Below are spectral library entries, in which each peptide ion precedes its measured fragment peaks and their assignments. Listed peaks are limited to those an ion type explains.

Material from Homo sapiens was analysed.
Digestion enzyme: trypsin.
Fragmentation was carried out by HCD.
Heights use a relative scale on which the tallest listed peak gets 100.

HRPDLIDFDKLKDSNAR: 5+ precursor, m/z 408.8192
110.071  100 <immonium H>
120.081  67 <immonium F>
175.120  9 <y1>
246.155  39 <y2>
253.627  31 <b4 2+>
277.140  6 <b2-NH3>
294.169  12 <b2>
310.168  9 <b5 2+>
360.196  14 <y3>
366.713  9 <b6 2+>
402.221  11 <y7 2+>
424.224  46 <b7 2+>
447.231  21 <y4>
506.248  13 <b4>
523.784  10 <y9 2+>
555.279  10 <b9 2+>
562.255  23 <y5>
619.327  33 <b5>
690.346  24 <y6>
732.412  8 <b6>
847.445  15 <b7>
How sure: 99%

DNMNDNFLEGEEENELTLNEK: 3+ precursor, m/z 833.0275
120.081  91 <immonium F>
129.102  44 <y1-H2O>
130.087  21 <y1-NH3>
147.113  31 <y1>
187.072  51 <int EG>
215.139  18 <int LT>
230.078  78 <b2>
244.093  40 <int EN>
258.145  29 <y2-H2O>
390.201  60 <y3>
503.282  42 <y4>
604.331  100 <y5>
717.416  79 <y6>
846.461  38 <y7>
960.495  65 <y8>
1089.545  40 <y9>
1218.581  31 <y10>
How sure: 99%

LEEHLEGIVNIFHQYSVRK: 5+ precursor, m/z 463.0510
110.071  63 <immonium H>
120.081  51 <immonium F>
136.076  100 <immonium Y>
215.140  18 <a2>
243.135  15 <b2>
459.249  20 <y7 2+>
489.315  17 <y4>
509.242  18 <b4>
532.785  39 <y8 2+>
646.350  22 <y10 2+>
646.851  35 <y10 2+ iso1>
780.431  41 <y6>
790.376  15 <b7-H2O>
808.382  47 <b7>
921.474  20 <b8>
1064.554  16 <y8>
How sure: 99%